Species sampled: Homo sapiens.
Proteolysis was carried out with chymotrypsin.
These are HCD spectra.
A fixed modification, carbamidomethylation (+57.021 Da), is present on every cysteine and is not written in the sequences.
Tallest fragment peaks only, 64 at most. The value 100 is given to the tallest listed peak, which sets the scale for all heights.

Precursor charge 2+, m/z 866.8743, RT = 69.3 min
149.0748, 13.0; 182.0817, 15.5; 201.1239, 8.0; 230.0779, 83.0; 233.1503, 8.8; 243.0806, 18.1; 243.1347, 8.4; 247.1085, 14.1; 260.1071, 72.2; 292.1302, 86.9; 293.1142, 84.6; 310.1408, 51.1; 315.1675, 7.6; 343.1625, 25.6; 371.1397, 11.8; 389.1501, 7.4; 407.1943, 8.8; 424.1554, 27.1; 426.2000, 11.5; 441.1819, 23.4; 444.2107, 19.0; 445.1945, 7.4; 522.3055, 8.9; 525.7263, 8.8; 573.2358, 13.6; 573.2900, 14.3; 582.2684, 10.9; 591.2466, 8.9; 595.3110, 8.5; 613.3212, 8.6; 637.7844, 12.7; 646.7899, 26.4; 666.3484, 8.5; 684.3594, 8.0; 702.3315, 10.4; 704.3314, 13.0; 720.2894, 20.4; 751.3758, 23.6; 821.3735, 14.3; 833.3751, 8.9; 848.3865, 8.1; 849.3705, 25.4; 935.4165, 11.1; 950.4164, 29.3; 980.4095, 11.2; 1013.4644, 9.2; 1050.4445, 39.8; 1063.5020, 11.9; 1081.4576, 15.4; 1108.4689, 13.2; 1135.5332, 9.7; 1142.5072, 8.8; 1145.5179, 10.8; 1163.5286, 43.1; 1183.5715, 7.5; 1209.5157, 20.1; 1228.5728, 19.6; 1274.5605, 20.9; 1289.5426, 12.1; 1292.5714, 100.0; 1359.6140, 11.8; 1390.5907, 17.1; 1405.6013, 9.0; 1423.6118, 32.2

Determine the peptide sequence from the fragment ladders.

The precursor has m/z 866.8743 and charge 2+, which gives a neutral mass of 1731.734 Da.

Series: y; read from: C-terminus; start: water plus a proton (19.018):
y1 182.0817: +163.0639 = Y
y2 310.1408: +128.0591 = Q
y3 441.1819: +131.0411 = M
y? 1013.4644: +572.2825 = a stretch that the mass alone does not identify
y? 1142.5072: +129.0428 = E
y? 1289.5426: +147.0354 = M(+15.99)
y? 1390.5907: +101.0481 = T
MH+ exceeds the last y ion by 342.15, corresponding to a stretch that the mass alone does not identify

b-ion series, N-terminus onward, starting at 1.007 (a proton):
b2 230.0779: +229.0706 = a gap, perhaps D + N
b3 343.1625: +113.0846 = L/I
b4 444.2107: +101.0482 = T
b5 591.2466: +147.0359 = M(+15.99)
b6 720.2894: +129.0428 = E
b7 848.3865: +128.0971 = K
b8 935.4165: +87.0300 = S
b9 1050.4445: +115.0280 = D
b10 1163.5286: +113.0841 = L/I
b11 1292.5714: +129.0428 = E
b12 1423.6118: +131.0404 = M
Taking water and the last b ion from MH+ leaves 291.12 = a gap, perhaps Q + Y

Reading, N- to C-terminus: {229.0706}LTM[+15.9949]EKSDLEMQY (unresolved stretches are given as masses). Read L as L or I.

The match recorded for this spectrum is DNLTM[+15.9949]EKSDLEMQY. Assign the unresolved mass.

DN accounts for the 229.0706 gap (calc. 229.070).
Calculated mass 1731.733 Da; observed 1731.734 Da.

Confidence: 0.99
Peaks accounted for: 1292.57 b11; 292.13 y2-H2O; 293.11 y2-NH3; 230.08 b2; 260.11 int(MQ); 310.14 y2; 1163.53 b10; 1050.44 b9; 1423.61 b12; 424.16 y3-NH3; 646.79 b11 2+; 343.16 b3; 441.18 y3; 1274.56 b11-H2O; 720.29 b6; 1228.57 b11-CH4SO; 444.21 b4; 1390.59 y11; 182.08 y1; 573.24 b5-H2O; 637.78 b11-H2O 2+; 1289.54 y10; 371.14 int(EMQ-H2O); 1359.61 b12-CH4SO; 426.20 b4-H2O; 935.42 b8; 582.27 b10 2+; 1145.52 b10-H2O; 1135.53 a10; 1013.46 y8; 1405.60 b12-H2O; 591.25 b5; 525.73 b9 2+; 1142.51 y9; 243.13 int(LE); 848.39 b7; 315.17 a3; 445.19 int(SDLE); 389.15 int(EMQ)